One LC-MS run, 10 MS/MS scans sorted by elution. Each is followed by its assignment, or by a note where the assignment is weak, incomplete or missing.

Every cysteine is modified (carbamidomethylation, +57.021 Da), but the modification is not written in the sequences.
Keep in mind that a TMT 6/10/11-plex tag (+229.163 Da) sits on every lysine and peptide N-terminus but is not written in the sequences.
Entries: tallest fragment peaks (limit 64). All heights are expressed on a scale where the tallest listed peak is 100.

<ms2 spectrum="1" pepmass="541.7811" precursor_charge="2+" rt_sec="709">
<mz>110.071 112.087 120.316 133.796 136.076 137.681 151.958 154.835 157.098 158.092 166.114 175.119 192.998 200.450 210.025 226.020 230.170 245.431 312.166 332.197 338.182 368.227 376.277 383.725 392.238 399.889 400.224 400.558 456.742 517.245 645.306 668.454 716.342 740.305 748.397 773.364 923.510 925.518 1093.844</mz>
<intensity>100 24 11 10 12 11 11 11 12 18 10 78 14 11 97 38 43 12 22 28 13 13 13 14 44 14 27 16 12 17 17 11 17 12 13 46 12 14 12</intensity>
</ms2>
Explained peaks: none made
Rank 1: no reliable match

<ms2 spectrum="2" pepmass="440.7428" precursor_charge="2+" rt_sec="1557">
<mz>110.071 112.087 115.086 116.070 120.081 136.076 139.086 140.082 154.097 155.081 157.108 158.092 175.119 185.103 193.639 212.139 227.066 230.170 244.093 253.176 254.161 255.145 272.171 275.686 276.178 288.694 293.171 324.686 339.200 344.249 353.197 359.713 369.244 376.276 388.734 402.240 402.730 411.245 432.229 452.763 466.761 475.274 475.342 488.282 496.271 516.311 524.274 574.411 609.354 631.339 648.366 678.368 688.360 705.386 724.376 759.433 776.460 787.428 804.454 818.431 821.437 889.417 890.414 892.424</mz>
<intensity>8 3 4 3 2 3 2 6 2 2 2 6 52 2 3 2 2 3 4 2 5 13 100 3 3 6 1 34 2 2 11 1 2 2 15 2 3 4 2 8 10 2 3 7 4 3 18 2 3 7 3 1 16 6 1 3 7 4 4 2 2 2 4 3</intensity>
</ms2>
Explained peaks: none made
Rank 1: unassigned

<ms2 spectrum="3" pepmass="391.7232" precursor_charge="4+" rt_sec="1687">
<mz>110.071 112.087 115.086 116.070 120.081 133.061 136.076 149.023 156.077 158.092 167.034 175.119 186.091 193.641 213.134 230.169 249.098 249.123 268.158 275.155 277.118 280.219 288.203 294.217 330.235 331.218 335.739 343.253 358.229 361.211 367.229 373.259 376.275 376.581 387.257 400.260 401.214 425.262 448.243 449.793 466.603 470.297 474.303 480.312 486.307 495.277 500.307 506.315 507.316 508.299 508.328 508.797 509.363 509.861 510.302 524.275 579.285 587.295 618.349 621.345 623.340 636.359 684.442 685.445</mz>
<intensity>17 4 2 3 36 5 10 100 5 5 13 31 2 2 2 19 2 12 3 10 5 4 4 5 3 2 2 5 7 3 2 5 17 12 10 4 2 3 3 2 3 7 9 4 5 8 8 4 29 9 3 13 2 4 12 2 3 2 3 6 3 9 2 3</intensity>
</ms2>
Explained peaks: none made
Rank 1: none found

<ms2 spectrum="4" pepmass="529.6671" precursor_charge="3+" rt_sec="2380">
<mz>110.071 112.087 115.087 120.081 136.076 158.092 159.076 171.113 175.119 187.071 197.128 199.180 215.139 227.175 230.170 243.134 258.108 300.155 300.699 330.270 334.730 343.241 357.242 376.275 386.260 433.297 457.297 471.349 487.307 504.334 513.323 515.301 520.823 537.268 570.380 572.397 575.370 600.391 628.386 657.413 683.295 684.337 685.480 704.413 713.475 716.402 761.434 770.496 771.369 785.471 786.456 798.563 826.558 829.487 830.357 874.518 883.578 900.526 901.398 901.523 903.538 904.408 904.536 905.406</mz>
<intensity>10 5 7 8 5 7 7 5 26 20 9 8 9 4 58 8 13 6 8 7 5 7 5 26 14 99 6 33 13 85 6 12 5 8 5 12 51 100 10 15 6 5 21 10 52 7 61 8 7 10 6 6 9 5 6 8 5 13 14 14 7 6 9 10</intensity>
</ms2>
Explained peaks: none made
Rank 1: no reliable match

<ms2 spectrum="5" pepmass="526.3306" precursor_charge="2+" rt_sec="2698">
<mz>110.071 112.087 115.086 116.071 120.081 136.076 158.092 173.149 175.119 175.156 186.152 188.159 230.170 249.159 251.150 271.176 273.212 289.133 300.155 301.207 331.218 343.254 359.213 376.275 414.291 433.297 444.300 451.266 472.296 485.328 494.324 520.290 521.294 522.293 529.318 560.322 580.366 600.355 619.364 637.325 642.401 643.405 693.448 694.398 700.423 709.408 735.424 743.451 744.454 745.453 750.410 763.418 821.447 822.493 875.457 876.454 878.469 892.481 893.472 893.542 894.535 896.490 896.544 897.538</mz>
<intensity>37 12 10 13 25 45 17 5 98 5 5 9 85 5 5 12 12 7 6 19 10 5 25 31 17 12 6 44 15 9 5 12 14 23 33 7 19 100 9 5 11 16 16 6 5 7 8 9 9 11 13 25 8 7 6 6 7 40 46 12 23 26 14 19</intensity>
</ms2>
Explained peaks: none made
Rank 1: no confident match

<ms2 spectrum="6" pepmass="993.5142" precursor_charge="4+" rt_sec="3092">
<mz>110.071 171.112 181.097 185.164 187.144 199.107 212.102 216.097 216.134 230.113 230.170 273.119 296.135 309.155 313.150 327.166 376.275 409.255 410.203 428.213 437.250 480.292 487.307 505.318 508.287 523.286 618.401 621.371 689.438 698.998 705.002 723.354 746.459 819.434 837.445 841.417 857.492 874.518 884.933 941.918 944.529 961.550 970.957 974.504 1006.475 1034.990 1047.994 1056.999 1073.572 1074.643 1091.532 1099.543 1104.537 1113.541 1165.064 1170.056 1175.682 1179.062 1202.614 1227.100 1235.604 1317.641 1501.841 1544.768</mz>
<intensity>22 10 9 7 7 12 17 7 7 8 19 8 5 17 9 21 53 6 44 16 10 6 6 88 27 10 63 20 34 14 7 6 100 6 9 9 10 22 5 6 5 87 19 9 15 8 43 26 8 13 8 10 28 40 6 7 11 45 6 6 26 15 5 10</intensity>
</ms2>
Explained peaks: none made
Rank 1: unknown

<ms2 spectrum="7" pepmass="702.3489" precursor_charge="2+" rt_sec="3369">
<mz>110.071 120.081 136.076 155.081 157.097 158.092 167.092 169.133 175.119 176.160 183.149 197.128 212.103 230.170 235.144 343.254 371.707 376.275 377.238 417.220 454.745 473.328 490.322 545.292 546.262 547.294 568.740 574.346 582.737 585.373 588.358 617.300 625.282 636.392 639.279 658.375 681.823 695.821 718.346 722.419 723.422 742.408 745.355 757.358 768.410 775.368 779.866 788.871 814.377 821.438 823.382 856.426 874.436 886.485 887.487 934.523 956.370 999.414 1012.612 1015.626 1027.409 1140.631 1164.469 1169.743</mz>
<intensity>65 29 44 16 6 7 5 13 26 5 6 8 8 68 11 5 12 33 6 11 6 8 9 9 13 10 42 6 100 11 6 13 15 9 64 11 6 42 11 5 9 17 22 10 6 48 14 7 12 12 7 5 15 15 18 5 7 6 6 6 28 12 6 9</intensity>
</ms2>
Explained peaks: none made
Rank 1: unidentified

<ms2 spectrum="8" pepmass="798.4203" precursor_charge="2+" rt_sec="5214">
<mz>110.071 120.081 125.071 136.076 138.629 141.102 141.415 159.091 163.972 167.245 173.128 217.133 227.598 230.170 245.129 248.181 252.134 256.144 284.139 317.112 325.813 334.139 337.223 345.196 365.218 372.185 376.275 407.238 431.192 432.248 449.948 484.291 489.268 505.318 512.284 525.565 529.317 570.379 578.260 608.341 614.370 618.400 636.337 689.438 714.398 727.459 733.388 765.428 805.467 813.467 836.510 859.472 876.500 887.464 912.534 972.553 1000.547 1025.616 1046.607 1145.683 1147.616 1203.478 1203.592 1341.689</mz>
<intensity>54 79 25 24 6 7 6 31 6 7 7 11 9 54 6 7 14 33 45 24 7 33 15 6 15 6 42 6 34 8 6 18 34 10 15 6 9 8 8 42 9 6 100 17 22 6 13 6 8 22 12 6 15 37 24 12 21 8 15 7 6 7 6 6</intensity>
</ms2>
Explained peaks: none made
Rank 1: no peptide assigned

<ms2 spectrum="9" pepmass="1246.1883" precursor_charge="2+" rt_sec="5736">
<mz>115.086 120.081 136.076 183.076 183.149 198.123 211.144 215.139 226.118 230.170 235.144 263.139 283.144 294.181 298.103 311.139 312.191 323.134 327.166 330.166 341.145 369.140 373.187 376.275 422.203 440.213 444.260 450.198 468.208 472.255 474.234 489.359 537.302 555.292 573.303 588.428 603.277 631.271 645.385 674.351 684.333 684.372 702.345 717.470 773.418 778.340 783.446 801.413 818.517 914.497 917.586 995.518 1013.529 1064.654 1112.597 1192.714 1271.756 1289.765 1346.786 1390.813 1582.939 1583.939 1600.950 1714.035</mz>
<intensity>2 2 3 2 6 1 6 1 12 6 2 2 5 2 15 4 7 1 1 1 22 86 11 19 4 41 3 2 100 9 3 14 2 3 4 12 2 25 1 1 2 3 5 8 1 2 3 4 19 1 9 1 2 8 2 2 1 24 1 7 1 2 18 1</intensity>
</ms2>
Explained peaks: none made
Rank 1: unknown

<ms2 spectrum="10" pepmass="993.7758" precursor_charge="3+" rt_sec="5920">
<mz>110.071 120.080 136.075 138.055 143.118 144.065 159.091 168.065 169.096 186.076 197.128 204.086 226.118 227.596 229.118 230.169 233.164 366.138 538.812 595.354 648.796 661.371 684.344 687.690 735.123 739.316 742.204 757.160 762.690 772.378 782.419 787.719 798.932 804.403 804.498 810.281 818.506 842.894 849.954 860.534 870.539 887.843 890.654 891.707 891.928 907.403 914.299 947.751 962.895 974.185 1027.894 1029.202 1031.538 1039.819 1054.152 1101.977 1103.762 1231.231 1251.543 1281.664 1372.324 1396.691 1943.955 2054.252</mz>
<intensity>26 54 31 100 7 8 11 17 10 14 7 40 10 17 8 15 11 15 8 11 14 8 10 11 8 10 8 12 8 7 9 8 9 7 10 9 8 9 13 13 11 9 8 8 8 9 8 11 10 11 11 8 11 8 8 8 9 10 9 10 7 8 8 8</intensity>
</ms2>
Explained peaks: none made
Rank 1: no reliable match

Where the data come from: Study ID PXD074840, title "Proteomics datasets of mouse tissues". The sample is from Mus musculus. Tissue-resolved proteome and N-glycoproteome atlas of adult male and female C57BL/6N mice across many tissues. Each tissue was analysed as a TMT 11-plex set of five males and five females plus a pooled reference. Experimental condition: strain: C57BL/6N; sex: male and female mixed in TMT set. Cleavage enzyme: trypsin. Spectra were recorded on Orbitrap Exploris 240 using HCD fragmentation.